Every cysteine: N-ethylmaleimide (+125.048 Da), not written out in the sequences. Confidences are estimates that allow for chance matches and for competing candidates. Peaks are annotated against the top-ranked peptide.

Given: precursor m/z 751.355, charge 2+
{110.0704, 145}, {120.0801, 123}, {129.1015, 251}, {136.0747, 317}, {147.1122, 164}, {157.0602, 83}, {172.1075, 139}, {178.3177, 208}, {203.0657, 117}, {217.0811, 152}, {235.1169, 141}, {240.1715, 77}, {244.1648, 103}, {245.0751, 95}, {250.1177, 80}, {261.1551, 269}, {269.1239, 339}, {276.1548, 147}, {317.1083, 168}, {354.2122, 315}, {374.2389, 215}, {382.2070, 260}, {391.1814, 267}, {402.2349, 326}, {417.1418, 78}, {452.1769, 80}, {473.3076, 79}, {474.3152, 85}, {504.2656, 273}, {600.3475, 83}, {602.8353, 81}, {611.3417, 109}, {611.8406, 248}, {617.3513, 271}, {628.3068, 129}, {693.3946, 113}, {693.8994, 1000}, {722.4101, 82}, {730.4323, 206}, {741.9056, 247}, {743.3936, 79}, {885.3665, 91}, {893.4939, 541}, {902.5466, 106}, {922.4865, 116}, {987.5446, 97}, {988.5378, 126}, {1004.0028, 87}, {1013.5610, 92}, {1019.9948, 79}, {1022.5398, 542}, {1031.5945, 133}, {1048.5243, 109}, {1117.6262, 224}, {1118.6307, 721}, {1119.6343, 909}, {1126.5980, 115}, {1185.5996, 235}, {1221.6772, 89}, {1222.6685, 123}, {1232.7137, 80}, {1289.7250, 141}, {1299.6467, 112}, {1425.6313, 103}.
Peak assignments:
ion	m/z
y(1)	147.1122
y(2)	276.1548
y(3)	391.1814
y(4)	504.2656
y(5)	617.3513
y(6)	730.4323
y(7)	893.4939
y(8)	1022.5398
y(9)	1185.5996
y(10)	1299.6467
b(2)	203.0657
b(3)	317.1083
b(7)	885.3665
y(1)-H2O	129.1015
imm. Y	136.0747
Best match: SDNYEYLIIDEK
Confidence in the match: 0.99
Alternative assignments: none
Precursor neutral mass: 1500.695 Da; Order taken from the database: S1-D2

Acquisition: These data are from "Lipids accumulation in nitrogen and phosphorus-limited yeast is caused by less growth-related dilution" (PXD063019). The study covers Yarrowia lipolytica and Rhodotorula toruloides. Sample conditions: strain: IFO0880; material: cells; method: label-free data-dependent acquisition, Orbitrap Fusion Lumos. Digestion of the proteins employed trypsin. Fragmentation was done with HCD.